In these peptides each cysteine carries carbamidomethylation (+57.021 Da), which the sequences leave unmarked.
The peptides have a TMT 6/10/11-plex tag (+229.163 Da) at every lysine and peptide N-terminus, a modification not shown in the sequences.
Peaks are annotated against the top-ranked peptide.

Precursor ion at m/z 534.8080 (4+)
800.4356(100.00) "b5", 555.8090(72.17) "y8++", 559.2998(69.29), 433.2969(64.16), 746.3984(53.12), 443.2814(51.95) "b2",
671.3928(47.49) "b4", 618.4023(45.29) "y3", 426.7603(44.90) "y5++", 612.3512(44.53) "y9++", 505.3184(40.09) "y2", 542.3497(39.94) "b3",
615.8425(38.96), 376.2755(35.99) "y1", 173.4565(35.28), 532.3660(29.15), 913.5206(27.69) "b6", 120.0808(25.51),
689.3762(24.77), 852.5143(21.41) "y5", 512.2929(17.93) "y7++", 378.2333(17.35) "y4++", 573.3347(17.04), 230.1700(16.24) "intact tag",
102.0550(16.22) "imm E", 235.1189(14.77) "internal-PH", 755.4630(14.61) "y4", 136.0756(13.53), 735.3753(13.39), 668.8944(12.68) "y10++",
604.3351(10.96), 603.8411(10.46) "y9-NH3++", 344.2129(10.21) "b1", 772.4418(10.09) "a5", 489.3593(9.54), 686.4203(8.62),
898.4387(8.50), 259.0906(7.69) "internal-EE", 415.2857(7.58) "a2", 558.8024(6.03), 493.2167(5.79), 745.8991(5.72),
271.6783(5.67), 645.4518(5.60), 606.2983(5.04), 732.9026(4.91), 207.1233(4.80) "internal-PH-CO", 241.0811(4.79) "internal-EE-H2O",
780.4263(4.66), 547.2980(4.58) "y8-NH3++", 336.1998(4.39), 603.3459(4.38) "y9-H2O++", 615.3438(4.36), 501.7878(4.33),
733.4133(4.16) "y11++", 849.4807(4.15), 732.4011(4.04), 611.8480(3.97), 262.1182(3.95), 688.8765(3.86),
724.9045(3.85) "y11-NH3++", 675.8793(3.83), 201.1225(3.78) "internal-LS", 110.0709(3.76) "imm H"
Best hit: NVVEELLSGNPHIEK
Conf.: confident, 99%
Other possibilities: none in contention
Modifications: only the fixed ones | Formula: C89[13C]8H160N22[15N]2O29 | Calculated mass: 2135.1992 Da | Precursor mass error: +1.7 ppm | Explained intensity: 60% | Bonds covered: 13 of 14

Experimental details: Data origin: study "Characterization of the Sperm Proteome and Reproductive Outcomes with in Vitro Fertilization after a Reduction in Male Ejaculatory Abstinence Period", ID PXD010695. Taxonomy: Homo sapiens. Experimental condition: material: sperm from semen; clinical group: normal. Cleavage enzyme: trypsin. MS instrument: Orbitrap Fusion | fragmentation: HCD.